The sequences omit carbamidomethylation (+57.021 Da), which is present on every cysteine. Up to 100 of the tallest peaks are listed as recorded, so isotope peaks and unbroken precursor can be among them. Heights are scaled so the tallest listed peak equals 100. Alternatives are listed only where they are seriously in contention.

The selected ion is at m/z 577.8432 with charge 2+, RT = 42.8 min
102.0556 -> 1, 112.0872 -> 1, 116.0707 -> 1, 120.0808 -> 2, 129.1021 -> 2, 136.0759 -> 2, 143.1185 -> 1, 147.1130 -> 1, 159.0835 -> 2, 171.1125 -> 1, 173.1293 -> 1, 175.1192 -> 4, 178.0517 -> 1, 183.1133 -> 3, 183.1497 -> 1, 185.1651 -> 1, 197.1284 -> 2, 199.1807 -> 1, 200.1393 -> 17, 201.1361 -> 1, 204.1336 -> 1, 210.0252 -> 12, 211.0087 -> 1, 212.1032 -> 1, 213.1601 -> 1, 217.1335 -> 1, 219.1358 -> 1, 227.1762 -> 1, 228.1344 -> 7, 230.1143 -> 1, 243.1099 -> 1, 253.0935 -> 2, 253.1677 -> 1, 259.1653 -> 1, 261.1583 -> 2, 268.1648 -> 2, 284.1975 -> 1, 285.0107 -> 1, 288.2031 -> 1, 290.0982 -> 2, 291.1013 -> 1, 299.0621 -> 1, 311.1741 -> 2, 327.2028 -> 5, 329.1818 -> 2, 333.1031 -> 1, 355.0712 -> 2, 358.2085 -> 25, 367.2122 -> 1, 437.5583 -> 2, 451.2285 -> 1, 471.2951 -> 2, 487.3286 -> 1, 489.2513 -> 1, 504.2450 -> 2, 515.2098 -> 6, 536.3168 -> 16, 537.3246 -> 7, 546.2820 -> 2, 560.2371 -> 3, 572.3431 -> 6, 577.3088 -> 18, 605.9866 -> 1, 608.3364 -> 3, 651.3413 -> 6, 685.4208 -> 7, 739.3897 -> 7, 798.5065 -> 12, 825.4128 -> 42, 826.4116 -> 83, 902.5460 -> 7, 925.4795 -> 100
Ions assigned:
y(4): 358.2085
y(8): 798.5065
y(7): 685.4208
y(6): 572.3431
y(1)-H2O: 129.1021
y(5): 471.2951
y(3): 261.1583
a(3): 230.1143
y(1): 147.1130
y(2): 204.1336
Top hit: ADAVILTLPGGK, probability 90%
Formula: C52H91N13O16 | Precursor mass error: +1.0 ppm | Explained intensity: 13% | Precursor neutral mass: 1153.672 Da | Stretches of unproven order: A1-V4

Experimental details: The sample was prepared from Chlamydomonas reinhardtii. Sample details: material: cells, membrane-enriched pellet; treatment: control (UV-B blocked); time: 16 h; medium: High Salt Medium. The enzyme used for digestion was trypsin. The instrument was Q Exactive HF.